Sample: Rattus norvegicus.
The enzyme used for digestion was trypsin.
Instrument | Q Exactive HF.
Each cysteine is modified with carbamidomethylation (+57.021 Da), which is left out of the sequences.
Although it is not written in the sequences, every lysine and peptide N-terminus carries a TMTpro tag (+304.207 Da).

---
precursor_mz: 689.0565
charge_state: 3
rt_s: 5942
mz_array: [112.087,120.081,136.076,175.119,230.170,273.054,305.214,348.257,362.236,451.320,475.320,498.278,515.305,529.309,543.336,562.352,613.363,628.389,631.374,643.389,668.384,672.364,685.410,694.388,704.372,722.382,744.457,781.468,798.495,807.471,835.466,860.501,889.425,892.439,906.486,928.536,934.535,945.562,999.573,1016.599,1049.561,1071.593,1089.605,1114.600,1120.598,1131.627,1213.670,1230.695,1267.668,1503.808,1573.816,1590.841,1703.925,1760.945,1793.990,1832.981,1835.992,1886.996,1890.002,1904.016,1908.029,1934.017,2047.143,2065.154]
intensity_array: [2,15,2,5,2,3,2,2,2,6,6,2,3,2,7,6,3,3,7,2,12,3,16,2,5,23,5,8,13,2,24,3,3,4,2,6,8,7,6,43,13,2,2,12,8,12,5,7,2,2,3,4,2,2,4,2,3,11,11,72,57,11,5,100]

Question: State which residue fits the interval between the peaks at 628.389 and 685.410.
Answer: Here the gap is 57.021, a match for glycine (G) with its residue mass of 57.021.

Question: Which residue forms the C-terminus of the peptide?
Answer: Arginine, R.

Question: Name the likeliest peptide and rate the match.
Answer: GISCLVDAFLGISRPR
Certainty: 99%

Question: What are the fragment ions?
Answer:
- immonium R-NH3, 112.087
- immonium F, 120.081
- y1, 175.119
- tag ion, 305.214
- b1, 362.236
- b2, 475.320
- y4-NH3, 498.278
- y4, 515.305
- b3, 562.352
- y5, 628.389
- y6-NH3, 668.384
- y6, 685.410
- a4, 694.388
- b4-H2O, 704.372
- b4, 722.382
- y7-NH3, 781.468
- y7, 798.495
- a5, 807.471
- b5, 835.466
- y8-NH3, 928.536
- b6, 934.535
- y8, 945.562
- y9-NH3, 999.573
- y9, 1016.599
- b7, 1049.561
- y10-NH3, 1114.600
- b8, 1120.598
- y10, 1131.627
- y11-NH3, 1213.670
- y11, 1230.695
- b9, 1267.668
- y13, 1503.808
- y14-NH3, 1573.816
- y14, 1590.841
- y15, 1703.925
- b14, 1793.990
- precursor, 2065.154

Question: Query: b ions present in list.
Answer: b1, b2, b3, b4, b5, b6, b7, b8, b9 and b14.

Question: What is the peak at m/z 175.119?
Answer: The peak at m/z 175.119 is assigned to y1, which represents the last residue (R), charge 1+.